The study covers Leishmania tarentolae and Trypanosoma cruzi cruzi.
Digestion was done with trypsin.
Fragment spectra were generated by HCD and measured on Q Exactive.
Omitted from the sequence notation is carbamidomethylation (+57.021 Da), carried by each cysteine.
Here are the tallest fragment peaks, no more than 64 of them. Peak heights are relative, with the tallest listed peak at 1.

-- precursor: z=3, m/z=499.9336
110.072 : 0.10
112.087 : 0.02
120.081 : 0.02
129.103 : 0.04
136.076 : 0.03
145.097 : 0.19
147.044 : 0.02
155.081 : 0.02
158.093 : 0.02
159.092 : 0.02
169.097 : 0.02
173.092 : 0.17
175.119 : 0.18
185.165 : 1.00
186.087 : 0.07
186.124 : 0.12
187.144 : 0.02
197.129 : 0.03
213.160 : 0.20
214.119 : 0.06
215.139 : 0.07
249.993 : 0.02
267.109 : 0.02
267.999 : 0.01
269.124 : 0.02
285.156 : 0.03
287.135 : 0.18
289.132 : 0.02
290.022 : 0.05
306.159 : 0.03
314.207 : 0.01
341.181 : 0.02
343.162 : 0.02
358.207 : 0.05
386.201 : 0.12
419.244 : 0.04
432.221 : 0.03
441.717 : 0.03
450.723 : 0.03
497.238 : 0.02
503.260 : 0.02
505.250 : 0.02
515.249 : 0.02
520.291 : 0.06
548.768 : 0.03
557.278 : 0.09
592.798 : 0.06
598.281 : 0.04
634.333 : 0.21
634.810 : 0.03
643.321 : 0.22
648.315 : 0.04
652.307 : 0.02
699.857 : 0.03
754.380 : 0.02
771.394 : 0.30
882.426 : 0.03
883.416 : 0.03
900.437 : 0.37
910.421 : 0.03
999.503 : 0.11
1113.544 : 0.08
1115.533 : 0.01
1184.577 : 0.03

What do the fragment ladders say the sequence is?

Charge 3+ and m/z 499.9336 put the neutral mass of the precursor at 1496.779 Da.

We read the y series from the C-terminus, starting from water plus a proton (19.018):
y1 175.119: +156.101 = R
y2 306.159: +131.040 = M
y3 419.244: +113.085 = L/I
y4 520.291: +101.047 = T
y5 634.333: +114.042 = N
y6 771.394: +137.061 = H
y7 900.437: +129.043 = E
y8 999.503: +99.066 = V
y9 1113.544: +114.041 = N
y10 1184.577: +71.033 = A
Delta (MH+ - last y): 313.21 = an unread stretch

The b ions, taken from the N-terminus, build up from a proton (1.007):
b2 213.160: +212.153 = possibly L/I + V (order not shown)
b3 314.207: +101.047 = T

The steps fix {212.153}TANVEHNTLMR, where a mass stands for residues that they leave open. L = Leu or Ile.

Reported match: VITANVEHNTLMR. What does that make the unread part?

212.153: VI, 212.152 by calculation
Total: 1496.777 Da calculated, 1496.779 Da from the precursor.

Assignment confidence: 99%
Fragment ions: 175.119 [y1] | 306.159 [y2] | 419.244 [y3] | 520.291 [y4] | 634.333 [y5] | 771.394 [y6] | 386.201 [y6++] | 900.437 [y7] | 450.723 [y7++] | 999.503 [y8] | 1113.544 [y9] | 557.278 [y9++] | 1184.577 [y10] | 592.798 [y10++] | 643.321 [y11++] | 699.857 [y12++] | 213.160 [b2] | 314.207 [b3] | 158.093 [y1-NH3] | 289.132 [y2-NH3] | 503.260 [y4-NH3] | 882.426 [y7-H2O] | 883.416 [y7-NH3] | 441.717 [y7-H2O++] | 548.768 [y9-NH3++] | 634.810 [y11-NH3++] | 185.165 [a2] | 145.097 [int. TA-CO] | 155.081 [int. TA-H2O] | 173.092 [int. TA] | 186.087 [int. AN] | 186.124 [int. NV-CO] | 187.144 [int. IT-CO] | 197.129 [int. IT-H2O] | 214.119 [int. NV] | 215.139 [int. IT] | 267.109 [int. EH] | 269.124 [int. TAN-H2O] | 285.156 [int. ANV] | 287.135 [int. TAN] | 343.162 [int. NVE] | 110.072 [imm H] | 112.087 [imm R-NH3]